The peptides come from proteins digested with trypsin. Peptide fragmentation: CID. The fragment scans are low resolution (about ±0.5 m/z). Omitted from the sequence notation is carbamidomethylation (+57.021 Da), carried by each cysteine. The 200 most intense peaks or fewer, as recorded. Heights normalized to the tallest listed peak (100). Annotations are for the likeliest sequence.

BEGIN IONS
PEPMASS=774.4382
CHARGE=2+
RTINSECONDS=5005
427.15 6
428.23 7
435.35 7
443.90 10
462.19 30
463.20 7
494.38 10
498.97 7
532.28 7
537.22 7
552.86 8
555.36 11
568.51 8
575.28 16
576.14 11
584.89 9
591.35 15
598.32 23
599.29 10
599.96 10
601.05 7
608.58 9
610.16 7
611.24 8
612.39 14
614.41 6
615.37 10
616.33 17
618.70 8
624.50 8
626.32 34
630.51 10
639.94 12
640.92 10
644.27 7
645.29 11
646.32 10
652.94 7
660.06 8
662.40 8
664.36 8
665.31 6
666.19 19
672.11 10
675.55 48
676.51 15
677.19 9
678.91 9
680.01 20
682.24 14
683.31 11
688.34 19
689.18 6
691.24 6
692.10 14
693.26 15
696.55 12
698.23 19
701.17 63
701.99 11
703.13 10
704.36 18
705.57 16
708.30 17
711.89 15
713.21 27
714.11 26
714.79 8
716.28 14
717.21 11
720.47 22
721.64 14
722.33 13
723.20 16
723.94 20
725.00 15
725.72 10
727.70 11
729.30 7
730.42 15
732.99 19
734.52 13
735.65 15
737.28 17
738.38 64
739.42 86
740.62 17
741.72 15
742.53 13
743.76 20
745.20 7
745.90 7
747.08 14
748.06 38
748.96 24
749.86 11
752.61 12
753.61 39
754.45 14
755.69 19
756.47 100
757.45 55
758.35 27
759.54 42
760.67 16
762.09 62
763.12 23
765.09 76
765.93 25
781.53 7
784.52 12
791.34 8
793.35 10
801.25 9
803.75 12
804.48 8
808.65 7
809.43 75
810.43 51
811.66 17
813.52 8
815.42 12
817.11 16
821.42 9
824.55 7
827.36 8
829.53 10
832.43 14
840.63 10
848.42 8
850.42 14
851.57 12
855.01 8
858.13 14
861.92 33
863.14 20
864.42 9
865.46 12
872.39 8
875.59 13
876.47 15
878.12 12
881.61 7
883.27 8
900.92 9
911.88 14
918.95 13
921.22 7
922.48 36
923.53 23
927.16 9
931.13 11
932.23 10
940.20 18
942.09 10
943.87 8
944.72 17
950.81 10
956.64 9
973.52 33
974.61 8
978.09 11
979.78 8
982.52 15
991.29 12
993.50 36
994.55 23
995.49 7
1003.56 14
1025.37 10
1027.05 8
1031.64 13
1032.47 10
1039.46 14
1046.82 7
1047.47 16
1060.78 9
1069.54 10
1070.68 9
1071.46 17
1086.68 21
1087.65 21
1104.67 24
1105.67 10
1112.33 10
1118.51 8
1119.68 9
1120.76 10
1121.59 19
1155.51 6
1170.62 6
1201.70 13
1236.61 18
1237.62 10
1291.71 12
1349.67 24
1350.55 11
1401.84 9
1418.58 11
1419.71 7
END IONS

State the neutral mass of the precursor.
In daltons, 1546.862, from (m/z − 1.00728) × 2.

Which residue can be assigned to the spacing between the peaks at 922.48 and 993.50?
The difference is 71.02, which corresponds to alanine (A), residue mass 71.04.

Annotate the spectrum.
462.19: y_4 | 575.28: y_5 | 738.38: y_6 | 809.43: y_7 | 922.48: y_8 | 993.50: y_9 | 1121.59: y_10 | 1236.61: y_11 | 1349.67: y_12 | 675.55: y_12^2+ | 427.15: b_4 | 555.36: b_5 | 626.32: b_6 | 739.42: b_7 | 973.52: b_9 | 1086.68: b_10 | 1201.70: b_11 | 537.22: b_5-18 | 722.33: b_7-17 | 1069.54: b_10-17 | 598.32: a_6 | 765.09: precursor-18^2+ | 463.20: y_4 isotope | 740.62: b_7 isotope | 923.53: y_8 isotope | 974.61: b_9 isotope | 994.55: y_9 isotope | 1237.62: y_11 isotope | 1350.55: y_12 isotope

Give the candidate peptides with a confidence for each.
{"VVIDQAIAYLDSLK": 0.99}

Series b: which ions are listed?
b4, b5, b6, b7, b9, b10 and b11.

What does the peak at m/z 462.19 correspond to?
The ion at m/z 462.19 is y_4, corresponding to the last 4 residues (DSLK), charge 1+.

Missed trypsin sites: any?
Zero missed sites.